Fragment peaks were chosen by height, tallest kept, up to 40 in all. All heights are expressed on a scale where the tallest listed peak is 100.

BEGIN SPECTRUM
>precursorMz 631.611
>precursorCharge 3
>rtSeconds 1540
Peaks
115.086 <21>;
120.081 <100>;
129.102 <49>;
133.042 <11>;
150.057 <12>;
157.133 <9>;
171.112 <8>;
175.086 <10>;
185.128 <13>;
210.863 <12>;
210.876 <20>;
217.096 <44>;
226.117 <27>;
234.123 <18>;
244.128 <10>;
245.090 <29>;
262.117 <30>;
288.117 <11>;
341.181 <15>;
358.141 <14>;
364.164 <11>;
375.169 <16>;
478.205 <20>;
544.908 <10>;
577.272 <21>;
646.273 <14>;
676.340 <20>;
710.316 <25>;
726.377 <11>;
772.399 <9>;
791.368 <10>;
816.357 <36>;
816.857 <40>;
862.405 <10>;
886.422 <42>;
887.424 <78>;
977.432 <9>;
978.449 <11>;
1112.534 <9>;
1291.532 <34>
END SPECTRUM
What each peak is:
364.164: y3+
478.205: y4+
577.272: y5+
676.340: y6+
791.368: y7+
862.405: y8+
977.432: y9+
1291.532: y12+
646.273: y12++
710.316: y13++
816.357: y15++
262.117: b2+
129.102: y1-H2O+
245.090: b2-NH3+
234.123: a2+
244.128: int(DK)
341.181: int(PDK)
120.081: immonium F
133.042: immonium C(cam)
816.857: y15++ isotope
Matches:
* FNPDKPGC(+57.02)DADVVNGC(+57.02)K: very high, 99%
PTMs: carbamidomethylation on C8 and carbamidomethylation on C16 | Bonds covered: 10 of 16 | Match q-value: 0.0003 | Measured neutral mass: 1891.811 Da | Residues the ladder does not order: F1-N2, P3-D4, P6-C8, G15-K17

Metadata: The sample derives from Actinia fragacea. Protein digestion was performed with trypsin. Instrument: Q Exactive HF, HCD.